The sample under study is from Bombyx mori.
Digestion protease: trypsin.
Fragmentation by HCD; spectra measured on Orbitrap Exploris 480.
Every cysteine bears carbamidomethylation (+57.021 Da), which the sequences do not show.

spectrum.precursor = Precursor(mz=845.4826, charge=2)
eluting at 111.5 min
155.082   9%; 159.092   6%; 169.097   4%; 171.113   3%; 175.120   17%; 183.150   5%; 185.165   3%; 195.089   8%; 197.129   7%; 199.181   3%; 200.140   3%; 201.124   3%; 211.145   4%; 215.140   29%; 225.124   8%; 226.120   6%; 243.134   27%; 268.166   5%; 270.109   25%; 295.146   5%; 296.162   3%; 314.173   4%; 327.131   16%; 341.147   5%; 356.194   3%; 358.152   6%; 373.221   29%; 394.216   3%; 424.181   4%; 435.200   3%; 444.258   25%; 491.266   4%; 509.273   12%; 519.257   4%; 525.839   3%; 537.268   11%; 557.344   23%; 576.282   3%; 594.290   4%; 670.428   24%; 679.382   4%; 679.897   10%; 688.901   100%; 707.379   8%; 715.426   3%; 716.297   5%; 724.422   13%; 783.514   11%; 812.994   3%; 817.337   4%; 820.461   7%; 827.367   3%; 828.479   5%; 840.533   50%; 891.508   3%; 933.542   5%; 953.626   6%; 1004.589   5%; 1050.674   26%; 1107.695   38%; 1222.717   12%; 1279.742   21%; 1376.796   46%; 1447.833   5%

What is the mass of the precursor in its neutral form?
That works out to 1688.951 Da: (m/z − 1.00728) × 2.

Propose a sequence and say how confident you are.
* ELAPGDGPIGLILAPTR | 99%

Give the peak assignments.
  155.082 internal PG
  169.097 internal AP
  171.113 internal IG
  175.120 y1
  183.150 internal PI-CO
  211.145 internal PI
  215.140 a2
  225.124 b2-H2O
  226.120 internal APG
  243.134 b2
  268.166 internal GPI
  270.109 internal PGD
  296.162 b3-H2O
  314.173 b3
  327.131 internal PGDG
  341.147 internal APGD
  356.194 y3-NH3
  373.221 y3
  444.258 y4
  525.839 y10++
  537.268 internal PGDGPI
  557.344 y5
  670.428 y6
  679.897 y14-H2O++
  688.901 y14++
  724.422 y15++
  783.514 y7
  840.533 y8
  953.626 y9
  1050.674 y10
  1107.695 y11
  1222.717 y12
  1279.742 y13
  1376.796 y14
  1447.833 y15